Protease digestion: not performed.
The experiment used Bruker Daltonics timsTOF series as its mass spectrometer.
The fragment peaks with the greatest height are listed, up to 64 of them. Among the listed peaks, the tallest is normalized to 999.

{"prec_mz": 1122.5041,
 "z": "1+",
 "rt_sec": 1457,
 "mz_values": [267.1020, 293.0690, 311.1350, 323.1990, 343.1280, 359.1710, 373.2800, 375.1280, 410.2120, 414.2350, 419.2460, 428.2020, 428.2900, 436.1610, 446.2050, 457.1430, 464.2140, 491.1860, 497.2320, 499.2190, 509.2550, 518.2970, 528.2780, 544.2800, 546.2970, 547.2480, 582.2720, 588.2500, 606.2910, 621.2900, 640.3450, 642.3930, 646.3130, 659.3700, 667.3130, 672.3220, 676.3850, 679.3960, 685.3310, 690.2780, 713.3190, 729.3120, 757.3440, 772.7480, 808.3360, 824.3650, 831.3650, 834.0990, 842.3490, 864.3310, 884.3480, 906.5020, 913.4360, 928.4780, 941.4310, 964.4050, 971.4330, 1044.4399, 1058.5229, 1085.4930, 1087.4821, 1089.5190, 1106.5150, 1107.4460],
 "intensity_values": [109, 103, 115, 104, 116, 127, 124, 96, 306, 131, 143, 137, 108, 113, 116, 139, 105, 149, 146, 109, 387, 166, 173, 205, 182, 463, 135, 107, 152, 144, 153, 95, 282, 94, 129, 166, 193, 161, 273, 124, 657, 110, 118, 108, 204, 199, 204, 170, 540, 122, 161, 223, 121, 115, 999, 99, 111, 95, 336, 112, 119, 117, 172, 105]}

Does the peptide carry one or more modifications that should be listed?
Modifications to report: none.

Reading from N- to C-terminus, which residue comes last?
Y, that is, tyrosine.

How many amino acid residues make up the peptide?
9 amino acid residues.

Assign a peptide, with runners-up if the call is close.
AEFEVHEVY
Estimated probability: 99%

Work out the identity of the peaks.
b8: 941.4310
b6: 713.3190
b7: 842.3490
y4: 547.2480
y5: 646.3130
a6: 685.3310
b7-H2O: 824.3650
a8: 913.4360
y6-H2O: 757.3440

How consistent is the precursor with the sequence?
The expected m/z is 1122.5102, making the error -5.4 ppm.

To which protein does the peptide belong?
Proliferation-associated protein 2G4 (PA2G4, Q9UQ80), residues 216 to 224.

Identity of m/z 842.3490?
At m/z 842.3490 the ion is b7, which denotes the first 7 residues (AEFEVHE), charge 1+.